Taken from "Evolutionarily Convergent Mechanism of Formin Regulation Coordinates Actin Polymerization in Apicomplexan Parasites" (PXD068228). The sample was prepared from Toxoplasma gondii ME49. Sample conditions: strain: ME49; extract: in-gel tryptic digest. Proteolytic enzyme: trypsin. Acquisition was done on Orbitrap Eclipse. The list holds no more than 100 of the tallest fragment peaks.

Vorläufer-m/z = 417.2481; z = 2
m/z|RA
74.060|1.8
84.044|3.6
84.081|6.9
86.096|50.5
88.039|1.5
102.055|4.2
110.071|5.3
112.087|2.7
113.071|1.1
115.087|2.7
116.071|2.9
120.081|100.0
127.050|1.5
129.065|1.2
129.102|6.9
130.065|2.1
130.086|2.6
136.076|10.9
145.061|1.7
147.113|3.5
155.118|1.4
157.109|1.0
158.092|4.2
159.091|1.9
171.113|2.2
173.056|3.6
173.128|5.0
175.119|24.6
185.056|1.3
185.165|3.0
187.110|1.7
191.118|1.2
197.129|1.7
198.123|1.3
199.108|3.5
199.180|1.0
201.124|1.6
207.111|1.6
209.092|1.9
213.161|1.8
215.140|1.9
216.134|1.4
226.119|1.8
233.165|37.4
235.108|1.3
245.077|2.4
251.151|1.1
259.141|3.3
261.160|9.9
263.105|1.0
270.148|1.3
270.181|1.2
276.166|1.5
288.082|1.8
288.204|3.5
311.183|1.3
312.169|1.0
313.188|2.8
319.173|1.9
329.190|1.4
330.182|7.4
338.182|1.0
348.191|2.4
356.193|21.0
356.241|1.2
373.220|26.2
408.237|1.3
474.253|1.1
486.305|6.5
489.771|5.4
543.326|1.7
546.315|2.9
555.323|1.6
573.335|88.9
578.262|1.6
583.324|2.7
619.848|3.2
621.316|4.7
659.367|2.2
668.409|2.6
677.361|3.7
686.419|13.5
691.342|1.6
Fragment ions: {"74.060": "imm T", "86.096": "imm L/I", "112.087": "imm R-NH3", "120.081": "imm F", "157.109": "y1-H2O", "158.092": "y1-NH3", "171.113": "internal-PT-CO", "173.128": "internal-LS-CO", "175.119": "y1", "199.108": "internal-PT", "201.124": "internal-LS", "233.165": "a2", "259.141": "y2-NH3", "261.160": "b2", "276.166": "y2", "330.182": "b3-H2O", "348.191": "b3", "356.193": "y3-NH3", "373.220": "y3", "486.305": "y4", "555.323": "y5-H2O", "573.335": "y5", "668.409": "y6-H2O", "686.419": "y6"}
Possible sequences:
  FLSIPTR (near certain, 99%)
Elemental formula: C39H64N10O10
Theoretical neutral mass: 832.4807 Da
Error: +1.1 ppm
Cleavages seen: 6 of 6
Protein: AP2 domain transcription factor AP2XI-4 (AP2XI4, A0A125YUE1)
Position in protein: 2950-2956
Species: Toxoplasma gondii
Observed mass: 832.482 Da
Order not shown by the fragments: none